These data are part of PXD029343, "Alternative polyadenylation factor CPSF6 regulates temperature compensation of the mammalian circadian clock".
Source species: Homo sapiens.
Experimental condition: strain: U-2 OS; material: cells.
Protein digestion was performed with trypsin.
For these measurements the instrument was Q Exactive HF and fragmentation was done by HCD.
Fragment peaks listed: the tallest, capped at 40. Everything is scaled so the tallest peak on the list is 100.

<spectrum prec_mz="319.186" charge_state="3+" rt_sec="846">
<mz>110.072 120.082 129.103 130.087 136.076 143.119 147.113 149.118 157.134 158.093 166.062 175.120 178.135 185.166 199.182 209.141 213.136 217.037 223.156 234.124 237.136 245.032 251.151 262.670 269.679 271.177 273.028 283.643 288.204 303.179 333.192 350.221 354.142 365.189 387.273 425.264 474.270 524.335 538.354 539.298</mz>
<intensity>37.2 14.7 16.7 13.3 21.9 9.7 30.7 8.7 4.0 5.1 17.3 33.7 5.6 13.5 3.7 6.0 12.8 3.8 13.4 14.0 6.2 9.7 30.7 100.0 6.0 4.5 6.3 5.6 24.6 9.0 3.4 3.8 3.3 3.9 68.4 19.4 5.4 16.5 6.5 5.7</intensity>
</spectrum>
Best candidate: ILAM(ox)NHLK (confidence 0.90)
Mods: oxidation on M4
Formula: C42H74N12O11S
Bonds covered: 2 of 7
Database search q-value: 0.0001
Taxon: Homo sapiens
Residues the ladder does not order: A3-L7
Ions assigned: 147.11 (y1 +K), 365.19 (y6++), 129.10 (y1-H2O), 130.09 (y1-NH3), 333.19 (y6-CH4SO++), 199.18 (a2), 110.07 (imm(H))